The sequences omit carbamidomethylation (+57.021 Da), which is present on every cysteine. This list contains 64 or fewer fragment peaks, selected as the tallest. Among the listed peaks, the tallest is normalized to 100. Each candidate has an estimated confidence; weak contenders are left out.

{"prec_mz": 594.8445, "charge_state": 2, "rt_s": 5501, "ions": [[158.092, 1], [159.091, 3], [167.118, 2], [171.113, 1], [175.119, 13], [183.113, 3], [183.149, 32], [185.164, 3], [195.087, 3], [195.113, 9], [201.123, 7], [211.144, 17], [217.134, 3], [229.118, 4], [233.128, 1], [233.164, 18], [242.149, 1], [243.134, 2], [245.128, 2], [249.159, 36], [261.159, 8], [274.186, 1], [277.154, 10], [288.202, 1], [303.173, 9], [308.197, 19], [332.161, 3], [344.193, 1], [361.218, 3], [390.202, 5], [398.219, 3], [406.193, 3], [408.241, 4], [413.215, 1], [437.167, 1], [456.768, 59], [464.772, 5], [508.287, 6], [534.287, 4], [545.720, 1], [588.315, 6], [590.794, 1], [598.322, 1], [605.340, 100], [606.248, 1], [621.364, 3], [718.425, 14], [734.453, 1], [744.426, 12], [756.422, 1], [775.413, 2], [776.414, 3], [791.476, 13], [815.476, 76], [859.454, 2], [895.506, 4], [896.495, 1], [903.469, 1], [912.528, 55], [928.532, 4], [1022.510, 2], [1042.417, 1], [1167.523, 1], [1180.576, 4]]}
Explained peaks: {"175.119": "y(1)+ +R", "274.186": "y(2)+ +V", "361.218": "y(3)+ +S", "508.287": "y(4)+ +F", "605.340": "y(5)+ +P", "303.173": "y(5)++", "718.425": "y(6)+ +I", "815.476": "y(7)+ +P", "408.241": "y(7)++", "912.528": "y(8)+ +P", "456.768": "y(8)++", "277.154": "b(2)+ +IY", "158.092": "y(1)-NH3+", "344.193": "y(3)-NH3+", "588.315": "y(5)-NH3+", "895.506": "y(8)-NH3+", "249.159": "a(2)+", "167.118": "int PP-CO", "183.149": "int PI-CO", "195.113": "int PP", "211.144": "int PI", "217.134": "int PF-CO", "245.128": "int PF", "308.197": "int PPI", "332.161": "int PFS"}
Peptide: IYPPIPFSVR
ID confidence: 0.99
Modified residues: none; Theoretical neutral mass: 1187.6703 Da; Share of listed intensity explained: 78%; Backbone bonds with an ion: 8 of 9; Residues the ladder does not order: I1-Y2

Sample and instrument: The specimen is from Nitrospira marina Nb-295. Sample details: strain: Nb-295; material: cells. Cleavage enzyme: trypsin. The mass spectrometer used for acquisition was Q Exactive.